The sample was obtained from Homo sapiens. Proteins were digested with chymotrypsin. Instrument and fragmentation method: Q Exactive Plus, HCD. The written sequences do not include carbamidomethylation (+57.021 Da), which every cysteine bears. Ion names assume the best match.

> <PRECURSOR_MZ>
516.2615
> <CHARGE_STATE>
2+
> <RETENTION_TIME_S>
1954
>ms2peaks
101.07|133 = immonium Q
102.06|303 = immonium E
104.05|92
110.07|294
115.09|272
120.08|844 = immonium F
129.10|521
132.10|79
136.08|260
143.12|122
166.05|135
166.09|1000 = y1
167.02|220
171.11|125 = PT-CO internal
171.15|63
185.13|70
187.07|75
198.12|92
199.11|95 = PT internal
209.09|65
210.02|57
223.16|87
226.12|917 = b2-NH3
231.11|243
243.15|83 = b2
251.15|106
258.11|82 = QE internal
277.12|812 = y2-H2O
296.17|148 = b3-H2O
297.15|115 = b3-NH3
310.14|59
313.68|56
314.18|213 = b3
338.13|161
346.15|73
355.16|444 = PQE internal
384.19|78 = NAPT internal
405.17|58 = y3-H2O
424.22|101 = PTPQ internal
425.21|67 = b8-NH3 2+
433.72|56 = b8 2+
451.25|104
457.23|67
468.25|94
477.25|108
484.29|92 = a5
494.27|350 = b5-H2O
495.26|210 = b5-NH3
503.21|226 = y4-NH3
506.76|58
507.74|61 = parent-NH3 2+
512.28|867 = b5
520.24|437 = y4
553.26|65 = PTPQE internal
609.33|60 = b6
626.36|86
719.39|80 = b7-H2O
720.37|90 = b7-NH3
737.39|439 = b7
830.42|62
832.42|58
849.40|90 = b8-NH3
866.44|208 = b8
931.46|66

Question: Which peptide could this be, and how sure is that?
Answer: KNAPTPQEF 99%